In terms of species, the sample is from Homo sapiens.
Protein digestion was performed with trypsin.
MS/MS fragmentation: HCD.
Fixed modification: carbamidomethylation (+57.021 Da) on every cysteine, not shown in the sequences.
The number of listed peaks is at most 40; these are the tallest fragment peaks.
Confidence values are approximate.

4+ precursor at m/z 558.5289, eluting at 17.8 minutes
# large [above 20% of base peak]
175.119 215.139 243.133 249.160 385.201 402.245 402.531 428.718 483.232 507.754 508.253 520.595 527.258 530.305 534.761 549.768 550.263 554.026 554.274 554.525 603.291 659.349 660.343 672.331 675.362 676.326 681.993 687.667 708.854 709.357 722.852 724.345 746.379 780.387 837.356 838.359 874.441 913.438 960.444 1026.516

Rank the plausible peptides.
{"AVSREEPGSLHSGHQEQLNR": "confident, 99%"}

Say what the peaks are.
175.119: y1; 402.245: y3; 402.531: y10+++; 520.595: y14+++; 530.305: y4; 534.761: y9++; 554.026: prec-H2O++++; 554.274: prec-NH3++++; 554.525: prec-NH3++++ M+1; 603.291: y10++; 659.349: y5; 672.331: b6; 687.667: y18+++; 722.852: b14++; 780.387: y14++; 913.438: b9; 1026.516: b10

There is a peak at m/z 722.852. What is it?
At m/z 722.852 the ion is b14++, which denotes the first 14 residues (AVSREEPGSLHSGH), charge 2+.

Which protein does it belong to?
Zinc finger protein with KRAB and SCAN domains 2 (ZKSCAN2, Q63HK3), residues 166 to 185.

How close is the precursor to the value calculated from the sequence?
Error +1.2 ppm vs. calculated m/z 558.5283.

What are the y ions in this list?
y1, y3, y4, y5, y9, y10, y14 and y18.